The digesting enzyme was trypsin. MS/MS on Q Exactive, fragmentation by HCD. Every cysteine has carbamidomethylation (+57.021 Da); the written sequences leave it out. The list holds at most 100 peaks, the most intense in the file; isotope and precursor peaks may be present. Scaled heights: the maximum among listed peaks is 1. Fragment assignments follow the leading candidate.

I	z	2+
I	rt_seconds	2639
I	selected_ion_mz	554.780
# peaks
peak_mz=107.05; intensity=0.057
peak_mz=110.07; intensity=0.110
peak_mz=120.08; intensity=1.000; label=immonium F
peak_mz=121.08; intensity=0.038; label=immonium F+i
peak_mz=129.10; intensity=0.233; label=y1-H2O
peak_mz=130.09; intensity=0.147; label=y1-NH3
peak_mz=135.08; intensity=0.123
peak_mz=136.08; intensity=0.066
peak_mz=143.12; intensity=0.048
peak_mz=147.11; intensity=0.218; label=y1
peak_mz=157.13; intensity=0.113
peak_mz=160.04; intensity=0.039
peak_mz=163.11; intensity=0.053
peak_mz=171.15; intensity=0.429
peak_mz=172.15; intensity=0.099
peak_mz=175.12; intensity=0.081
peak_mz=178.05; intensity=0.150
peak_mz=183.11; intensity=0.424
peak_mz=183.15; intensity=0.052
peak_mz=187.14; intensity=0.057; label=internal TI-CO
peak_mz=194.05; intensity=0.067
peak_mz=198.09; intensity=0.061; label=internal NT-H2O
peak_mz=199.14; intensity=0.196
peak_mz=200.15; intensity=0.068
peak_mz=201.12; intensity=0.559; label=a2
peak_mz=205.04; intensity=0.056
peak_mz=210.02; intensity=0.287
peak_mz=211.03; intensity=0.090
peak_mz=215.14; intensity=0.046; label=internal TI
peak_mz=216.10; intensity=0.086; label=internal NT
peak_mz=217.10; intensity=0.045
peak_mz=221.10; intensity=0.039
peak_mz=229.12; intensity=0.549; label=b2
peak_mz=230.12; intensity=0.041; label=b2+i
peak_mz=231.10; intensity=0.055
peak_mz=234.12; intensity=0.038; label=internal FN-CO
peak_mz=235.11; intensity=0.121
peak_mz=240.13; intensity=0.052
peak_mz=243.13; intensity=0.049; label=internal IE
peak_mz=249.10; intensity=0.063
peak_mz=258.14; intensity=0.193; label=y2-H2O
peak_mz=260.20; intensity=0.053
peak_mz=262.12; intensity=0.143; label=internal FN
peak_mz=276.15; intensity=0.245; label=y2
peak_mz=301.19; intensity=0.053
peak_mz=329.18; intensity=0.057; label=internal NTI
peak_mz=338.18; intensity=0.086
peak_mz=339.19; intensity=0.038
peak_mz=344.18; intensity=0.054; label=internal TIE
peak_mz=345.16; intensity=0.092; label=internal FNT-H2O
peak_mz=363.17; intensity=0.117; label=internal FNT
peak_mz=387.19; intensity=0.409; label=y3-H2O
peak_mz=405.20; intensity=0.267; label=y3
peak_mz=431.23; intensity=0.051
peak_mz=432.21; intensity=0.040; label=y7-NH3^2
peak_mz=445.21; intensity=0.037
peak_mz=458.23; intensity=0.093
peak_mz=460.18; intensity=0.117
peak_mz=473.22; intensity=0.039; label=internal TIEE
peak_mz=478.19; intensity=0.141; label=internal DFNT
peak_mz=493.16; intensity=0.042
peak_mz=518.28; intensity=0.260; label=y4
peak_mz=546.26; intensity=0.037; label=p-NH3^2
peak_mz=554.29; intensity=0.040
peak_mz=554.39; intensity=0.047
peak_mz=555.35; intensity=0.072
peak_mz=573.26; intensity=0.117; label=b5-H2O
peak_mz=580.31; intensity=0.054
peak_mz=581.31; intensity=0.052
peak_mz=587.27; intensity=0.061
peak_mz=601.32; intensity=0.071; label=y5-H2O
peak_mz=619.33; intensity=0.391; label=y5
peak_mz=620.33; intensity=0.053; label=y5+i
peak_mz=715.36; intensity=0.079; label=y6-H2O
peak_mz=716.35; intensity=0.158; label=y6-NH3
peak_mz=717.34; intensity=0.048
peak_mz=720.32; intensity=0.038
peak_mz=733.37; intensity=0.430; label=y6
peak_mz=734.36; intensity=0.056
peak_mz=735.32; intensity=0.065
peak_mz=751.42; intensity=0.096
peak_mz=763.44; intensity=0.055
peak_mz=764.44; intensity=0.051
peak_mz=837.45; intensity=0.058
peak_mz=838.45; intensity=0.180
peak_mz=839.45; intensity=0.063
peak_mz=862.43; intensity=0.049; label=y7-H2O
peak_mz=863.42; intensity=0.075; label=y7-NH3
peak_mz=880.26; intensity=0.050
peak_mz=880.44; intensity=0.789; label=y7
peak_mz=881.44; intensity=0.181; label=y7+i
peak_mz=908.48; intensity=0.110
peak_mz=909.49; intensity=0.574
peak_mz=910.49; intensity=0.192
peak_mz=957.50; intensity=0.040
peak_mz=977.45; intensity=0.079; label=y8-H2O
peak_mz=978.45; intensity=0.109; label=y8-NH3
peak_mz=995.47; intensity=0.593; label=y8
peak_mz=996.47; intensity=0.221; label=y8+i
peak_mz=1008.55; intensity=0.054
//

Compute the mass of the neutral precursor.
1107.545 Da, the result of (m/z minus 1.00728) times 2.

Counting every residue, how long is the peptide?
The peptide is 9 residues long.

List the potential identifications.
LDFNTIEEK
Confidence in the match: 99%